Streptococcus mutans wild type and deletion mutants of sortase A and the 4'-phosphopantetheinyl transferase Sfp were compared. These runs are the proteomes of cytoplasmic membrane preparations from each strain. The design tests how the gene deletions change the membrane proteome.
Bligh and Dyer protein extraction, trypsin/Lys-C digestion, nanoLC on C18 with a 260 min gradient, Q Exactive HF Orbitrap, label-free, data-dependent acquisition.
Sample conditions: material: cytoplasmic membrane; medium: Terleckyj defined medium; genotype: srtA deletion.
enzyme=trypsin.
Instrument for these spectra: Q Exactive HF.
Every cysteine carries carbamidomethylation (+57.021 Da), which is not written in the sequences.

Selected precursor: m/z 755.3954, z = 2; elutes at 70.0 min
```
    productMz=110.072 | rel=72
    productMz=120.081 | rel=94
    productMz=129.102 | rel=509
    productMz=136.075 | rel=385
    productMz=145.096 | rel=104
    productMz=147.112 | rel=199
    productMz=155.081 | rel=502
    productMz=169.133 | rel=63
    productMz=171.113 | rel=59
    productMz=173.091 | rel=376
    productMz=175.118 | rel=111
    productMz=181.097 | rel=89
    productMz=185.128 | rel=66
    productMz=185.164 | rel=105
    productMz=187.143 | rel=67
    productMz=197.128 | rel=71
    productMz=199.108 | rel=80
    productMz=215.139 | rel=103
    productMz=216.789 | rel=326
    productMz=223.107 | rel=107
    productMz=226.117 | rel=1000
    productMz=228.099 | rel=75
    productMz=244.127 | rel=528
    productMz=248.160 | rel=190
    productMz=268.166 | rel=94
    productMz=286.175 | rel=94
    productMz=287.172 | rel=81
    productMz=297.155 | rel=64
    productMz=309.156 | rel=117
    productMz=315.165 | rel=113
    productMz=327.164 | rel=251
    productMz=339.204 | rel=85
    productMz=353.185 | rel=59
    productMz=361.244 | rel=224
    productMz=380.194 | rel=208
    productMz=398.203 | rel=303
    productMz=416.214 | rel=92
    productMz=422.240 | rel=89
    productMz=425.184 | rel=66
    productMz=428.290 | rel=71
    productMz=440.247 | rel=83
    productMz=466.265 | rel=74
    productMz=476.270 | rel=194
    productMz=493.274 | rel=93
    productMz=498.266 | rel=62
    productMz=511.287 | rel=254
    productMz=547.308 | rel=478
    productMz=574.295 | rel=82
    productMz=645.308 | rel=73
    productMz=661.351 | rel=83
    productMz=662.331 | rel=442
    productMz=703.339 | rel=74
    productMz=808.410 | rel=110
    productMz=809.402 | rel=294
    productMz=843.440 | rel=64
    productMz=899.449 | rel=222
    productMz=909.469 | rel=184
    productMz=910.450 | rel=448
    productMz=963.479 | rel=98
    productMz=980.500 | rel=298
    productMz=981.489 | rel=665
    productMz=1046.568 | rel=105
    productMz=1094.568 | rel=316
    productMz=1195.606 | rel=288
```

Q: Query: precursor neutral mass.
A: Take the m/z, subtract 1.00728, multiply what remains by 2, and you get 1508.776 Da.

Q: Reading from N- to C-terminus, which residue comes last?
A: Lysine, K.

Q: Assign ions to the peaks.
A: 147.11 is y(1) +K, 248.16 is y(2) +T, 361.24 is y(3) +L, 476.27 is y(4) +D, 547.31 is y(5) +A, 662.33 is y(6) +N(deam), 809.40 is y(7) +F, 910.45 is y(8) +T, 981.49 is y(9) +A, 1094.57 is y(10) +L, 1195.61 is y(11) +T, 173.09 is b(2) +AT, 244.13 is b(3) +A, 315.17 is b(4) +A, 416.21 is b(5) +T, 963.48 is b(10), 129.10 is y(1)-H2O, 645.31 is y(6)-NH3, 155.08 is b(2)-H2O, 226.12 is b(3)-H2O, 297.16 is b(4)-H2O, 398.20 is b(5)-H2O, 511.29 is b(6)-H2O, 145.10 is a(2), 287.17 is a(4), 185.13 is internal-LA, 187.14 is internal-TL-CO, 197.13 is internal-TL-H2O, 215.14 is internal-TL, 268.17 is internal-ATL-H2O, 286.18 is internal-ATL, 120.08 is imm. F

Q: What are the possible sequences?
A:
- ATAATLATFN(deam)ADLTK [98%]

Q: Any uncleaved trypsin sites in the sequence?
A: The peptide contains none.

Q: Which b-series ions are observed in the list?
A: b2, b3, b4, b5 and b10.

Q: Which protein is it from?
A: Major cell-surface adhesin PAc (pac, P11657), residues 1084 to 1098 (not unique: other genes encoding it, 15).